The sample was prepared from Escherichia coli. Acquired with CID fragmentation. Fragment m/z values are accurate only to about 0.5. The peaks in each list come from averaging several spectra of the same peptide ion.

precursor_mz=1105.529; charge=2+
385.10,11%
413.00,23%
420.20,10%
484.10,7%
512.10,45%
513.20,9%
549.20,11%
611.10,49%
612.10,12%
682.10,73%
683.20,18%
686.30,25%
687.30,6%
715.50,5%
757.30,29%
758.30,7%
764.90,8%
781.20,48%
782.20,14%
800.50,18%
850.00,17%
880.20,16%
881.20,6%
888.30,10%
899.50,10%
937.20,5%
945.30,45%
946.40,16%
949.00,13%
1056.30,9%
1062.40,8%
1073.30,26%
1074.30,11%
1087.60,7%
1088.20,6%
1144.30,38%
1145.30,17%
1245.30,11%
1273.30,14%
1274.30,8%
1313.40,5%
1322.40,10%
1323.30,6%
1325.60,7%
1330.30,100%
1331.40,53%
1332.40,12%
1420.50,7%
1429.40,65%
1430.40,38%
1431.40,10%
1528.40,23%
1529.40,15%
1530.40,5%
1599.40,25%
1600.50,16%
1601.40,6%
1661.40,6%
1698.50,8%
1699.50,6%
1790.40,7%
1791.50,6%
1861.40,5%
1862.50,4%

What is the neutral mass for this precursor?
2209.043 Da, i.e. (m/z − 1.00728) × 2.

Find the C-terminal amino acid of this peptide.
Residue: arginine (R).

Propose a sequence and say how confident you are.
Q[-17.0265]SDVVVAVVGEAQGMAHEASSR (near certain)

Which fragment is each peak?
1330.30 y13 | 682.10 b7 | 1429.40 y14 | 1331.40 y13 isotope | 611.10 b6 | 781.20 b8 | 945.30 y9 | 512.10 b5 | 1430.40 y14 isotope | 1144.30 y11 | 757.30 y7 | 1073.30 y10 | 1599.40 y16 | 686.30 y6 | 1528.40 y15 | 413.00 b4 | 683.20 b7 isotope | 800.50 y16^2+ | 850.00 y17^2+ | 1145.30 y11 isotope | 1600.50 y16 isotope | 880.20 b9 | 946.40 y9 isotope | 1529.40 y15 isotope | 782.20 b8 isotope | 1273.30 y12 | 949.00 y19^2+ | 612.10 b6 isotope | 549.20 y5 | 385.10 a4 | 1074.30 y10 isotope | 888.30 y8 | 1322.40 b14 | 420.20 y4 | 899.50 y18^2+ | 1056.30 y10-NH3 | 513.20 b5 isotope | 764.90 y15^2+ | 1698.50 y17 | 1274.30 y12 isotope | 484.10 a5 | 758.30 y7 isotope | 1790.40 b18 | 1791.50 b18 isotope | 881.20 b9 isotope | 1323.30 b14 isotope | 687.30 y6 isotope | 1699.50 y17 isotope | 1661.40 b17 | 715.50 y14^2+ | 1313.40 y13-NH3 | 937.20 b10